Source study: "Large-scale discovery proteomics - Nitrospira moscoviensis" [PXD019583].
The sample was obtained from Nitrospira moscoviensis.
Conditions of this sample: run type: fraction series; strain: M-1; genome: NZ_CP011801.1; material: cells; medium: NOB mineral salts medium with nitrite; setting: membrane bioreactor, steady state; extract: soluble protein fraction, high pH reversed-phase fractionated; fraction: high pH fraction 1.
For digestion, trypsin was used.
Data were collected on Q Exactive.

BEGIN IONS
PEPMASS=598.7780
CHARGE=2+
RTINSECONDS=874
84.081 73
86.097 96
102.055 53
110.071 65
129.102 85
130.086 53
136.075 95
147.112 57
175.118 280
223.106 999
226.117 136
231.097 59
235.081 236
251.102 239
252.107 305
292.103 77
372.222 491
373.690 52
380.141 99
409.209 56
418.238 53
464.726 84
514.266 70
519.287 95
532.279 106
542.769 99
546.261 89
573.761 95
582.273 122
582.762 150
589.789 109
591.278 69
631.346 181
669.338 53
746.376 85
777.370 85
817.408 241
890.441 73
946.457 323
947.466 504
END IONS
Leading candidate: SYEADVNKDR
Match confidence: very high, 99%
Chemical formula: C49H77N15O20; Intensity explained: 50%; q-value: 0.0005; From protein: Gamma-glutamyl phosphate reductase (proA, A0A0K2GAX5); Residues: 64-73; Taxon: Nitrospira moscoviensis; Measured neutral mass: 1195.541 Da
Ion assignments: 84.08 (imm. K-17) | 102.06 (imm. E) | 136.08 (imm. Y) | 175.12 (y1) | 223.11 (a2) | 251.10 (b2) | 373.69 (y6^2+) | 380.14 (b3) | 409.21 (y7^2+) | 418.24 (y3) | 464.73 (y8-18^2+) | 514.27 (y4-18) | 532.28 (y4) | 546.26 (y9-18^2+) | 631.35 (y5) | 746.38 (y6) | 817.41 (y7) | 946.46 (y8)